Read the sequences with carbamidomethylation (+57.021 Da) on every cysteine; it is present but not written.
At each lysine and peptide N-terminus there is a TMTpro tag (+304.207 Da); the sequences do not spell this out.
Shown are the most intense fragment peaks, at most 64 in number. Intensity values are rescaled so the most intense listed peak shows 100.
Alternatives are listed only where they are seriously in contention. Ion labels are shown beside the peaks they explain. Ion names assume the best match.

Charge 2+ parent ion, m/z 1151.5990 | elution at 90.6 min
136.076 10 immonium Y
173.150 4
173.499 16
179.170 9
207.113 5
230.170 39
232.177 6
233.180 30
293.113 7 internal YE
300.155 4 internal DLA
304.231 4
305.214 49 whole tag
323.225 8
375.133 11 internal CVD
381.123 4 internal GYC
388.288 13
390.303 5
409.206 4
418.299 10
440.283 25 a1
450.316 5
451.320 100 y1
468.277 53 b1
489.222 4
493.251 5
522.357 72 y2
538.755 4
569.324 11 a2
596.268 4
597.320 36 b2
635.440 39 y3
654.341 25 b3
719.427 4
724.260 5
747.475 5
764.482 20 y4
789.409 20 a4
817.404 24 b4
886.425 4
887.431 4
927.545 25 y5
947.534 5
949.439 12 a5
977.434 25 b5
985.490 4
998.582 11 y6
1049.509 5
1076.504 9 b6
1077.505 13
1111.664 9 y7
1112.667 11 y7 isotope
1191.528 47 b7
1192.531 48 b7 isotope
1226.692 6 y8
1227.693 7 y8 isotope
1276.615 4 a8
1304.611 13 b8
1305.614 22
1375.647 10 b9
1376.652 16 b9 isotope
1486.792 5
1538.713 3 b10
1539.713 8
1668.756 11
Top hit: YEGYCVDLAYEIAK 0.99
Modified residues: only the fixed ones | Monoisotopic mass: 2301.1848 Da | Bond coverage: 13 of 13 | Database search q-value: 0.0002 | From protein: Glutamate receptor 3 (Gria3, P19492)

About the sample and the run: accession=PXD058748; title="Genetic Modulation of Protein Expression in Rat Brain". organism=Rattus norvegicus. The sample: material: whole brain. Digestion was done with trypsin. Peptides were fragmented with HCD and the spectra were recorded on Orbitrap Fusion.